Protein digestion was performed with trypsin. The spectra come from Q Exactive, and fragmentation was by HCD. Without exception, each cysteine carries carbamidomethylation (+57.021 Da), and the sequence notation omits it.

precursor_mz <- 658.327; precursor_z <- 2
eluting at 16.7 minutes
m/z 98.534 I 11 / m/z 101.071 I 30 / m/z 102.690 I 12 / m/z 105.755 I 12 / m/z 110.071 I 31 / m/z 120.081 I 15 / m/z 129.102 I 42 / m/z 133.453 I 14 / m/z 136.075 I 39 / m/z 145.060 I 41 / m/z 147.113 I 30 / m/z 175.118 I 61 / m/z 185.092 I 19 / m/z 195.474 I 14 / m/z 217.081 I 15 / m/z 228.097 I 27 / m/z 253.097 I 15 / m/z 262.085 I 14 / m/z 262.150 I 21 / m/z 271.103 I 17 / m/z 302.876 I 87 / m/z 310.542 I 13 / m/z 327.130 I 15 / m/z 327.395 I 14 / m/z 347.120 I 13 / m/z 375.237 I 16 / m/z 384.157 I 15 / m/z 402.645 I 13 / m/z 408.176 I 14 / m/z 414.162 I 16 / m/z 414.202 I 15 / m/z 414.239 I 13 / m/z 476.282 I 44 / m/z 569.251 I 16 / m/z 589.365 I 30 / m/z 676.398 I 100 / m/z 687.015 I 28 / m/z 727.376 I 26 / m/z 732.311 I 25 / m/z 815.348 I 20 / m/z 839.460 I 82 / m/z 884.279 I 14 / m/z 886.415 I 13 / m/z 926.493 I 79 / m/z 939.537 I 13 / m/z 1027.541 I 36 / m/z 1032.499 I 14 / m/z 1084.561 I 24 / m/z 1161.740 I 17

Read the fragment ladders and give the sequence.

For precursor m/z 658.327 and charge 2+: neutral mass 1314.639 Da.

y ions read from the C-terminal end; the starting point is water plus a proton (19.018):
y1 175.118: +156.100 = R
y2 262.150: +87.032 = S
y3 375.237: +113.087 = L/I
y4 476.282: +101.045 = T
y5 589.365: +113.083 = L/I
y6 676.398: +87.033 = S
y7 839.460: +163.062 = Y
y8 926.493: +87.033 = S
y9 1027.541: +101.048 = T
y10 1084.561: +57.020 = G
Whole peptide (MH+) minus the last y ion: 231.09 = possibly A + C(+57.02) (order not shown)

These steps get as far as [gap 231.09]GTSYSLTLSR, leaving the gaps open. L stands for leucine or isoleucine, which have the same mass.

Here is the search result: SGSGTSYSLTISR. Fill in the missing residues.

SGS weighs 231.086, for the gap of 231.09.
The peptide's calculated mass is 1314.642 Da.

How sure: very high, 99%
Peak annotations:
136.075 immonium Y
145.060 b2
175.118 y1
262.150 y2
271.103 b4-H2O
375.237 y3
476.282 y4
589.365 y5
676.398 y6
839.460 y7
926.493 y8
1027.541 y9
1084.561 y10